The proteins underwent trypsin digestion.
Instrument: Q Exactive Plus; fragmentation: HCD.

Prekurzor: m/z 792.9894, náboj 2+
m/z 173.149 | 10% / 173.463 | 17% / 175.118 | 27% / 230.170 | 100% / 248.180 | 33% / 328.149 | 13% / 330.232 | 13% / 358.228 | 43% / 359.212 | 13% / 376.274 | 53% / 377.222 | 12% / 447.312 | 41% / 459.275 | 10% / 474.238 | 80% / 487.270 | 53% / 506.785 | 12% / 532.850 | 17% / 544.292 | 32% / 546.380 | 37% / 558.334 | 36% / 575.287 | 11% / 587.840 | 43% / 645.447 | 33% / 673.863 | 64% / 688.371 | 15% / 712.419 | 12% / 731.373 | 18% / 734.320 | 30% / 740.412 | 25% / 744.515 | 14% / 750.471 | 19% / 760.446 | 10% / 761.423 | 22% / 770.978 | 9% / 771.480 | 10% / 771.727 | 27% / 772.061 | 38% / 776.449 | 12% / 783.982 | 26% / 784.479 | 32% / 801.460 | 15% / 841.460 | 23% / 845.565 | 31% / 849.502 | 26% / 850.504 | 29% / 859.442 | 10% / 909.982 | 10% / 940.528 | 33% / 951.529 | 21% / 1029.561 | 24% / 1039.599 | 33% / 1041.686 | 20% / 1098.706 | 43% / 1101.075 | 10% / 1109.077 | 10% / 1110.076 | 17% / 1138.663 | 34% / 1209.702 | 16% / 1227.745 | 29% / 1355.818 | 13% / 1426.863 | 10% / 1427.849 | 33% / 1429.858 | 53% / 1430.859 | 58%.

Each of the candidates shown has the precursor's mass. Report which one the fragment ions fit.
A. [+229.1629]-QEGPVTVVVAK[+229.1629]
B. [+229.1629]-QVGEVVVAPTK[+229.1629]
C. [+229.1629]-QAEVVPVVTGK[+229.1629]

Answer: A, [+229.1629]-QEGPVTVVVAK[+229.1629].

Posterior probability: 99%
Fragment matches: y1 = 376.274, y2 = 447.312, y3 = 546.380, y4 = 645.447, y5 = 744.515, y6 = 845.565, y8 = 1041.686, y9 = 1098.706, y10 = 1227.745, b1 = 358.228, b2 = 487.270, b3 = 544.292, b5 = 740.412, b6 = 841.460, b7 = 940.528, b8 = 1039.599, b9 = 1138.663, b10 = 1209.702, a1 = 330.232, a2 = 459.275, a5 = 712.419, p-H2O^2 = 783.982, p-NH3^2 = 784.479, tag ion = 230.170